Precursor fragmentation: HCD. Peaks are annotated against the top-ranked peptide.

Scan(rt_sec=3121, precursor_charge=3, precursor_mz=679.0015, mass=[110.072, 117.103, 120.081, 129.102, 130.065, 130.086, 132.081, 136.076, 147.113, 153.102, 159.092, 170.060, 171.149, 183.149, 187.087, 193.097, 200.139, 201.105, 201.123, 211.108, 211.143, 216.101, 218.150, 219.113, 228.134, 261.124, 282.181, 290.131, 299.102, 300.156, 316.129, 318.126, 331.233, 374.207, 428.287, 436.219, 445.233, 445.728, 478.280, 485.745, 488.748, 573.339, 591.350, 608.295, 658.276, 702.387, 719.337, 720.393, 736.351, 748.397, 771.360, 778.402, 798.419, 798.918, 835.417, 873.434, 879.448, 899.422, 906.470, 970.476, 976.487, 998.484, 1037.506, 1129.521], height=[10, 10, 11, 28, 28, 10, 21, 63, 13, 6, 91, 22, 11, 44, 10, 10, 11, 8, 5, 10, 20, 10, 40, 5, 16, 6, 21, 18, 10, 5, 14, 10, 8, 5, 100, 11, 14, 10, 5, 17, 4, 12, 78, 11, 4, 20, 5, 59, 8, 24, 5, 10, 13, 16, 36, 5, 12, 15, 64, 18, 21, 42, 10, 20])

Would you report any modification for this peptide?
No.

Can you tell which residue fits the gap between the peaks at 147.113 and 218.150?
Difference 71.037, in line with alanine (A) (residue mass 71.037).

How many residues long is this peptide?
Residues: 17.

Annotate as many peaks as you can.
{"110.07": "imm(H)", "129.10": "y1-H2O", "130.09": "y1-NH3", "136.08": "imm(Y)", "147.11": "y1", "159.09": "imm(W)", "183.15": "int(PI-CO)", "200.14": "a2", "201.12": "y2-NH3", "211.11": "b2-NH3", "211.14": "int(PI)", "218.15": "y2", "228.13": "b2", "261.12": "int(YP)", "282.18": "int(PIA)", "290.13": "int(MW-CO)", "316.13": "int(WE)", "318.13": "int(MW)", "331.23": "y3", "374.21": "int(YPI)", "428.29": "y4", "478.28": "b4", "591.35": "y5", "702.39": "y6-H2O", "720.39": "y6", "778.40": "b7", "835.42": "b8", "906.47": "y7", "998.48": "b9", "1037.51": "y8", "1129.52": "b10"}

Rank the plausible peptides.
VQLHGGWGYMWEYPIAK
Estimated probability: 99%
Also possible: none

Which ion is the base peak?
m/z: 428.287 | Ion: y4 | Description: the last 4 residues (PIAK), charge 1+

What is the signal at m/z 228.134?
The peak at m/z 228.134 is the ion b2, which here means the first 2 residues (VQ), charge 1+.